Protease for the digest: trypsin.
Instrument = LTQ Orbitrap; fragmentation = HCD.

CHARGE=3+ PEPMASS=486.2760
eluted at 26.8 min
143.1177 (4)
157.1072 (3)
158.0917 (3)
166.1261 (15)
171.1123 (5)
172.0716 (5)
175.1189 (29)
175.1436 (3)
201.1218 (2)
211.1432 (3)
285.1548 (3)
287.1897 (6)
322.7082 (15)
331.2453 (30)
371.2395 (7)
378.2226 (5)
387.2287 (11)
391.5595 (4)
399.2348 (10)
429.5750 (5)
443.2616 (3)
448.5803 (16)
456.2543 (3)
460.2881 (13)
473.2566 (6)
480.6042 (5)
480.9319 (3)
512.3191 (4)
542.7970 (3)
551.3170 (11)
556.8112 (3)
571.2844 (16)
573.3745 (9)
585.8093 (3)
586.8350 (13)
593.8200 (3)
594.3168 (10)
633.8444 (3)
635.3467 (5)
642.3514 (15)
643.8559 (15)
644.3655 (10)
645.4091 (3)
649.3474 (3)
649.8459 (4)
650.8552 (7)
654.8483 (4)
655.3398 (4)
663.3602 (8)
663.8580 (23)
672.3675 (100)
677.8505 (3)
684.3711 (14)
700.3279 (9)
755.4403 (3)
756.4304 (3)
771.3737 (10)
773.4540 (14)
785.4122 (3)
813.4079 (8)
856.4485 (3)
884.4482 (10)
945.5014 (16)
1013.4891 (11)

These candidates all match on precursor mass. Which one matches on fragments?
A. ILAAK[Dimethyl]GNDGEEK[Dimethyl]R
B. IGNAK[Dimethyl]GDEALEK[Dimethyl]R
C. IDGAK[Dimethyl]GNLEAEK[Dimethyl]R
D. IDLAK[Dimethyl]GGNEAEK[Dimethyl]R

Candidate B. Matches (b and y ions) = 5 for A, 21 for B, 9 for C and 6 for D.

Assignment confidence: 0.90
Assigned peaks: 143.1177: a2; 157.1072: y1-18; 158.0917: y1-17; 166.1261: y2^2+; 171.1123: b2; 172.0716: internal GN; 175.1189: y1; 285.1548: b3; 287.1897: y4^2+; 322.7082: y5^2+; 331.2453: y2; 378.2226: y6-18^2+; 387.2287: y6^2+; 391.5595: y10^3+; 399.2348: internal GNAK[Dimethyl]; 429.5750: y11^3+; 443.2616: y3-17; 448.5803: y12^3+; 460.2881: y3; 473.2566: y8^2+; 480.6042: precursor-17^3+; 512.3191: b5; 551.3170: y9^2+; 573.3745: y4; 586.8350: y10^2+; 635.3467: y11-17^2+; 643.8559: y11^2+; 663.3602: y12-18^2+; 663.8580: y12-17^2+; 672.3675: y12^2+; 684.3711: b7; 755.4403: y6-18; 756.4304: y6-17; 773.4540: y6; 785.4122: a8; 813.4079: b8; 856.4485: a9; 884.4482: b9; 945.5014: y8